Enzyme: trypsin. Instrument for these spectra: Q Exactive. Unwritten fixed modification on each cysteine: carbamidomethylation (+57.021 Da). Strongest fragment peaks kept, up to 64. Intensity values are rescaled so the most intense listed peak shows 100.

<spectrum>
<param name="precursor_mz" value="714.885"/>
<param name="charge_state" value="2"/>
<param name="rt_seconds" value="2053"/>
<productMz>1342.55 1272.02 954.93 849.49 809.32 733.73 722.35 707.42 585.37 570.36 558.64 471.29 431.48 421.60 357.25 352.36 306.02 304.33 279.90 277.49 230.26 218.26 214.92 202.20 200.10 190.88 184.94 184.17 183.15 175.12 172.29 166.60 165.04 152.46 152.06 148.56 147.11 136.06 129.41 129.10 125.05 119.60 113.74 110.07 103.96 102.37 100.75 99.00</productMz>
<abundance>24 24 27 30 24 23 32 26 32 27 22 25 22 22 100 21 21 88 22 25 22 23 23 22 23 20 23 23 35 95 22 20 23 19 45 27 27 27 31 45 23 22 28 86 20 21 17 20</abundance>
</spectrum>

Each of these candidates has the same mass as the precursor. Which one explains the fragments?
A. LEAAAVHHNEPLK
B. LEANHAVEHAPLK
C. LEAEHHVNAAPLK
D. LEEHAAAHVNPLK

The peptide is LEEHAAAHVNPLK (D).

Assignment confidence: 99%
Labelled peaks:
m/z 147.11: y1
m/z 357.25: y3
m/z 471.29: y4
m/z 570.36: y5
m/z 707.42: y6
m/z 849.49: y8
m/z 722.35: b7
m/z 129.10: y1-H2O
m/z 110.07: Imm-H